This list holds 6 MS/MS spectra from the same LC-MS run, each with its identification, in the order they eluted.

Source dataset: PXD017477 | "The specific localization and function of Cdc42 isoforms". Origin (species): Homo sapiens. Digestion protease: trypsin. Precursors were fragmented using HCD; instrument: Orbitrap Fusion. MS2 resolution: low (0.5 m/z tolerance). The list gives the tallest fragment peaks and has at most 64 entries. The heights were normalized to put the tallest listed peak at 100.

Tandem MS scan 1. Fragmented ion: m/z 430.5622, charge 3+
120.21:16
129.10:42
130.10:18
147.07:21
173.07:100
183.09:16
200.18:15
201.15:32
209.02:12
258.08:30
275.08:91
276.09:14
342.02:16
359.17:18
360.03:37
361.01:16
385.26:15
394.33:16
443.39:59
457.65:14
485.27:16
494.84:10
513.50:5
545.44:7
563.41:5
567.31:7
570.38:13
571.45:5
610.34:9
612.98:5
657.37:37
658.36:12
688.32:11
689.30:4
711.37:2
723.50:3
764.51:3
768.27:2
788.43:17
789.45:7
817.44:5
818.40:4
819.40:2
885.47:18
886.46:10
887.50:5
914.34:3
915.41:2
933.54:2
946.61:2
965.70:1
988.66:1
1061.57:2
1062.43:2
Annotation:
385.26  y3
513.50  y4
570.38  y5
657.37  y6
788.43  y7
885.47  y8
443.39  y8^2
494.84  y9^2
545.44  y10^2
201.15  b2
183.09  b2-18
173.07  a2
571.45  y5 M+1
658.36  y6 M+1
789.45  y7 M+1
886.46  y8 M+1
Possible peptides:
#1 TVTCPMSGKPLR, high

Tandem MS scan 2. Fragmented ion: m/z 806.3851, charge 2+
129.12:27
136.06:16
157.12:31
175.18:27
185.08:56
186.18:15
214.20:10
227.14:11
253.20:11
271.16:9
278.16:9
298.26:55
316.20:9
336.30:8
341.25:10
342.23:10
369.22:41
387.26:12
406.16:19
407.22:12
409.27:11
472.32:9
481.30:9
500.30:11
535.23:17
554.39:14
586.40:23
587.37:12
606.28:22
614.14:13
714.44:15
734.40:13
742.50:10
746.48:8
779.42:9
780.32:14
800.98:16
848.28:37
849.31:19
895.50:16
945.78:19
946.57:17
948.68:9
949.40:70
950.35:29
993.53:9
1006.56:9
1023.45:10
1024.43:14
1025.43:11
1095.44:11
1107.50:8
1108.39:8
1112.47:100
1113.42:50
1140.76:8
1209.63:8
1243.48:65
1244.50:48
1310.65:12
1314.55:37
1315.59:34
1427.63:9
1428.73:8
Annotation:
175.18  y1
278.16  y2
406.16  y3
535.23  y4
606.28  y5
734.40  y6
848.28  y7
949.40  y8
1112.47  y9
1243.48  y10
1314.55  y11
1427.63  y12
714.44  y12^2
185.08  b2
298.26  b3
369.22  b4
500.30  b5
1006.56  b9
1095.44  y9-17
746.48  b7-18
157.12  a2
341.25  a4
472.32  a5
136.06  Imm-Y
849.31  y7 M+1
950.35  y8 M+1
1113.42  y9 M+1
1244.50  y10 M+1
1315.59  y11 M+1
1428.73  y12 M+1
Possible peptides:
#1 ALLAMYTNQAEQCR, high

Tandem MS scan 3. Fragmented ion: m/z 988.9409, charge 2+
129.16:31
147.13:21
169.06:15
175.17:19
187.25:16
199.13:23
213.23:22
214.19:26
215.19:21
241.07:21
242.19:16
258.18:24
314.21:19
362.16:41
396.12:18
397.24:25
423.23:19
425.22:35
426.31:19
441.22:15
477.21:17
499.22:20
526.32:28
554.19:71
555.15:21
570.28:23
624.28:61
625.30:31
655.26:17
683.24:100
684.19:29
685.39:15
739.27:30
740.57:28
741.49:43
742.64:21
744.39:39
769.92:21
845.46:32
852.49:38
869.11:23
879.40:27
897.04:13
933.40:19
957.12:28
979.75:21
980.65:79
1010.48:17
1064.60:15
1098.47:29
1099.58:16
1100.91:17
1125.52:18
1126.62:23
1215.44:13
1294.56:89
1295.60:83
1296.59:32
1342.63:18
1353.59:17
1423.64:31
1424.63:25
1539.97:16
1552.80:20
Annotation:
147.13  y1
362.16  y3
477.21  y4
624.28  y5
739.27  y6
852.49  y7
1098.47  y9
1294.56  y11
1423.64  y12
1552.80  y13
845.46  y14^2
897.04  y15^2
425.22  b4
554.19  b5
683.24  b6
879.40  b8
1010.48  b9
1125.52  b10
1353.59  b12
129.16  y1-18
258.18  y2-17
397.24  a4
526.32  a5
655.26  a6
979.75  p-18^2
555.15  b5 M+1
625.30  y5 M+1
684.19  b6 M+1
1099.58  y9 M+1
1295.60  y11 M+1
1424.63  y12 M+1
Possible peptides:
#1 IACHEEPVMDLDFDSQK, high

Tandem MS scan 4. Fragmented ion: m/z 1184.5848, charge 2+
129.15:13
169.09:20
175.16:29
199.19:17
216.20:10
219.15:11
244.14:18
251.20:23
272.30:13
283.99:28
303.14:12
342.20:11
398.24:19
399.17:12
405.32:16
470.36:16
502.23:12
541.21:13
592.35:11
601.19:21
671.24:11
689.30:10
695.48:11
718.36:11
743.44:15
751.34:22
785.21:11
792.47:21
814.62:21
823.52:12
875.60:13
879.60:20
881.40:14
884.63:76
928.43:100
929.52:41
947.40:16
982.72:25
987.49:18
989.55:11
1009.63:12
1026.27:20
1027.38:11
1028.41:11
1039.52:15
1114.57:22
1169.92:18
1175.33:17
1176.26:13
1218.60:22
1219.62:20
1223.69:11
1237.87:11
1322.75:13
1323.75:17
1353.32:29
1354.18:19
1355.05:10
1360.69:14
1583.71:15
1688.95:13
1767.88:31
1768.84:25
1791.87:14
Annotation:
175.16  y1
272.30  y2
928.43  y9
1114.57  y11
1583.71  y16
792.47  y16^2
1767.88  y18
884.63  y18^2
982.72  y20^2
1026.27  y21^2
219.15  b2
405.32  b4
502.23  b5
601.19  b6
342.20  y3-17
875.60  y18-18^2
1323.75  b14-18
929.52  y9 M+1
1768.84  y18 M+1
Possible peptides:
#1 SMVSPVPSPTGTISVPNSCPASPR, high

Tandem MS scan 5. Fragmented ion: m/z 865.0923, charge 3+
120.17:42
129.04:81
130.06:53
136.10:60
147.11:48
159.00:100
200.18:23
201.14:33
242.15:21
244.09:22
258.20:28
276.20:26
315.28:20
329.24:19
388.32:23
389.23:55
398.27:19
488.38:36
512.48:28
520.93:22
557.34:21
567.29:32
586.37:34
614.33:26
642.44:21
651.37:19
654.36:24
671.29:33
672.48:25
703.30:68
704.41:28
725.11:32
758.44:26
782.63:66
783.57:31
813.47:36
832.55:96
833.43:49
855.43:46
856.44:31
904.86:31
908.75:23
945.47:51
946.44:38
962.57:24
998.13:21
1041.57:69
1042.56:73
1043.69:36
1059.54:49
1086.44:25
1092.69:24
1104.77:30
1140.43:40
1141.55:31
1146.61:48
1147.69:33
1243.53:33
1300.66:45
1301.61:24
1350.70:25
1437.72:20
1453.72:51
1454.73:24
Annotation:
147.11  y1
276.20  y2
389.23  y3
488.38  y4
703.30  y6
832.55  y7
945.47  y8
1059.54  y9
1146.61  y10
1350.70  y12
1453.72  y13
1104.77  y20^2
200.18  b2
329.24  b3
614.33  b6
671.29  b7
855.43  b9
1041.57  b10
1140.43  b11
1243.53  b12
1300.66  b13
129.04  y1-18
258.20  y2-18
654.36  b7-17
120.17  Imm-F
159.00  Imm-W
704.41  y6 M+1
833.43  y7 M+1
856.44  b9 M+1
946.44  y8 M+1
1141.55  b11 M+1
1147.69  y10 M+1
1301.61  b13 M+1
1454.73  y13 M+1
Possible peptides:
#1 KAEGDLGPSWVCGFSNLESQVLEK, high

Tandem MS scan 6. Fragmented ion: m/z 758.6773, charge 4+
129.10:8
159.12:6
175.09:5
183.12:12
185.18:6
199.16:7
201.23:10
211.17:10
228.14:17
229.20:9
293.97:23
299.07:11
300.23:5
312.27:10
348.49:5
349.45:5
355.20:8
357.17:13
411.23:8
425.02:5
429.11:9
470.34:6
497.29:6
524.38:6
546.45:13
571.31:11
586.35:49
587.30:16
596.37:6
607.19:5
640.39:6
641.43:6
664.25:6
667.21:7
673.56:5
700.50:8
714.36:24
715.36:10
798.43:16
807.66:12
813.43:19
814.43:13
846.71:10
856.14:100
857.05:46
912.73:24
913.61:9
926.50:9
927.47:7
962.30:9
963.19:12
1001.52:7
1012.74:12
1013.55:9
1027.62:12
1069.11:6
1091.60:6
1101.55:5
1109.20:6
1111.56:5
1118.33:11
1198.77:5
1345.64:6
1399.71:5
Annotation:
1001.52  y8
1399.71  y12
700.50  y12^2
807.66  y14^2
856.14  y15^2
571.31  y15^3
912.73  y16^2
962.30  y17^2
1012.74  y18^2
1069.11  y19^2
228.14  b2
357.17  b3
470.34  b4
798.43  b8
129.10  y1-18
211.17  b2-17
1091.60  b11-18
Possible peptides:
#1 VQELGLSAPLTVLPTITCGHTIEILREK, high